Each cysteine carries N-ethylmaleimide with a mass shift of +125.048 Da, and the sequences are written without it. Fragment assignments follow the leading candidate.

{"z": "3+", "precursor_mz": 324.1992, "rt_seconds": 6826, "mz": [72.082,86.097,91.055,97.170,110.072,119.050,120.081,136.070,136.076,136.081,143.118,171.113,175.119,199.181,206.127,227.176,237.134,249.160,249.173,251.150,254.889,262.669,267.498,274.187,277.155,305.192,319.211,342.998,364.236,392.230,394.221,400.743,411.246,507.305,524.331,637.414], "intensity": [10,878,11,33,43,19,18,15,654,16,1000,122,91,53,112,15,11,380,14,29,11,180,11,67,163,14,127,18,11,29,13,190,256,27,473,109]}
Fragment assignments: 175.119 = y1 +R | 274.187 = y2 +V | 411.246 = y3 +H | 206.127 = y3^2+ | 524.331 = y4 +L | 262.669 = y4^2+ | 637.414 = y5 +L | 319.211 = y5^2+ | 400.743 = y6^2+ +Y | 267.498 = y6^3+ | 305.192 = y7^3+ +L | 171.113 = b2 +GL | 394.221 = y3-NH3 | 507.305 = y4-NH3 | 392.230 = y6-NH3^2+ | 143.118 = a2 | 199.181 = int. LL-CO | 227.176 = int. LL | 237.134 = int. HV | 249.160 = int. LY-CO | 251.150 = int. LH | 277.155 = int. LY | 364.236 = int. LLH | 72.082 = imm(V) | 86.097 = imm(L/I) | 110.072 = imm(H) | 136.076 = imm(Y)
Best match: GLYLLHVR - 0.99
Calculated monoisotopic mass: 969.5760 Da
Precursor error: -0.2 ppm
Matched intensity: 97%
Cleavages seen: 7 of 7
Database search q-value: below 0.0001
Neutral mass: 969.576 Da
Order not shown by the fragments: none

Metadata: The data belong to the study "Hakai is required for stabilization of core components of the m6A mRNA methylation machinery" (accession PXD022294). The sample was obtained from Drosophila melanogaster. Sample conditions: strain: S2R+; material: cells; genotype: control knockdown (lacZ dsRNA). Digestion of the proteins employed trypsin. Instrument: Q Exactive Plus; fragmentation: HCD.